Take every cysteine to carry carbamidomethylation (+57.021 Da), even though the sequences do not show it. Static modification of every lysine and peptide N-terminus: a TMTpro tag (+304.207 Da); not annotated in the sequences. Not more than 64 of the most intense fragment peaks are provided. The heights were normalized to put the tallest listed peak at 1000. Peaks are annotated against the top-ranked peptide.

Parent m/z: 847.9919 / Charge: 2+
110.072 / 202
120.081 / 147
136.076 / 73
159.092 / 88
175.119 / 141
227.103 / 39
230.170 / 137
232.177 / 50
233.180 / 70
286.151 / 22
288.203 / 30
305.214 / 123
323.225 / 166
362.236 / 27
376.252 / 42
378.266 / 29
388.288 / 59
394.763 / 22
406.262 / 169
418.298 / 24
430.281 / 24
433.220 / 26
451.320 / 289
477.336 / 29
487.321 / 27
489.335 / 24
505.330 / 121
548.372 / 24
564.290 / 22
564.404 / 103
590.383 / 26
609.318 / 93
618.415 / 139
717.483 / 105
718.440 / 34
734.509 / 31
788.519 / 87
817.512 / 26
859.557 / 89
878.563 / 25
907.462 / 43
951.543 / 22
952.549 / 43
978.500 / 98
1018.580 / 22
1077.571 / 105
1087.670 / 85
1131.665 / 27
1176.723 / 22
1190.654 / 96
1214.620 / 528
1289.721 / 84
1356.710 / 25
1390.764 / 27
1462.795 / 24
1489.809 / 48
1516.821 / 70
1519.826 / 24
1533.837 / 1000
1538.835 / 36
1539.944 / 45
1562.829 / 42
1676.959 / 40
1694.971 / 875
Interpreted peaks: 175.119 is y1 +R | 907.462 is y8 | 978.500 is y9 +A | 1077.571 is y10 +V | 1190.654 is y11 +I | 1289.721 is y12 +V | 406.262 is b1 +T | 505.330 is b2 +V | 618.415 is b3 +I | 717.483 is b4 +V | 788.519 is b5 +A | 859.557 is b6 +A | 1087.670 is b8 +LD | 286.151 is y2-NH3 | 433.220 is y3-NH3 | 487.321 is b2-H2O | 378.266 is a1 | 477.336 is a2 | 1694.971 is precursor | 120.081 is immonium F | 305.214 is tag ion
Proposed sequence: TVIVAALDGTFQR - near certain
Calculated monoisotopic mass: 1693.9688 Da
Bond coverage: 8 of 12

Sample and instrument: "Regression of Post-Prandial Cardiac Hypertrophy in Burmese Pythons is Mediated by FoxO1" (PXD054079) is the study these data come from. Sampled organism(s): Python bivittatus. Sample details: material: heart ventricle tissue; mixed: pooled feeding timepoints (TMT multiplex). The protease here was trypsin. Analysis was carried out on Q Exactive HF-X. Charge deconvolution was applied to those fragments whose charge was readable.